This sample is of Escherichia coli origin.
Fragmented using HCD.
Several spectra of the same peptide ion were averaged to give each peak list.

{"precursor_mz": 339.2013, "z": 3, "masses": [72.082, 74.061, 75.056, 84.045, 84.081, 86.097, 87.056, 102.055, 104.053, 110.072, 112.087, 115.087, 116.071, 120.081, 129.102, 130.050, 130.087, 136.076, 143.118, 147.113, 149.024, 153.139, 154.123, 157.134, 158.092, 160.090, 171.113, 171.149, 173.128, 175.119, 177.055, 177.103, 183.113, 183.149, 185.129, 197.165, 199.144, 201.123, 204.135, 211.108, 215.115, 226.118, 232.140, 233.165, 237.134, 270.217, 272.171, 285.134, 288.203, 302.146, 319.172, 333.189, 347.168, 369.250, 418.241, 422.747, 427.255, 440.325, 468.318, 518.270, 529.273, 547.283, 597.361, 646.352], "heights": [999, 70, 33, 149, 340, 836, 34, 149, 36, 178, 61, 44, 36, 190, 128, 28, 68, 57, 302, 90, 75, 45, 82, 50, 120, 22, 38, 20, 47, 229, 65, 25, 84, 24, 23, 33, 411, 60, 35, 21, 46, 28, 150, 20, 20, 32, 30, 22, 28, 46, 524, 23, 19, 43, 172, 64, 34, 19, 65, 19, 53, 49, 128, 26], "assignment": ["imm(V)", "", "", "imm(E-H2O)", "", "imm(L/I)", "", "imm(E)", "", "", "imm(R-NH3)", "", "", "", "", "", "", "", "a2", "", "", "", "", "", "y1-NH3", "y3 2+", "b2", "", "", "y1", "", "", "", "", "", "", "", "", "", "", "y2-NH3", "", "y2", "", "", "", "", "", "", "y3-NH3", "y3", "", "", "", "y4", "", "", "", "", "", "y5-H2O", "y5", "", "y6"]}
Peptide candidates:
1. GIK(pam)VEVSGR: very strong
Modified residues: propionamide on K3
Calculated mass: 1014.5822 Da
Protein: Small ribosomal subunit protein uS3 (rpsC, P0A7V3)
Protein's organism: Escherichia coli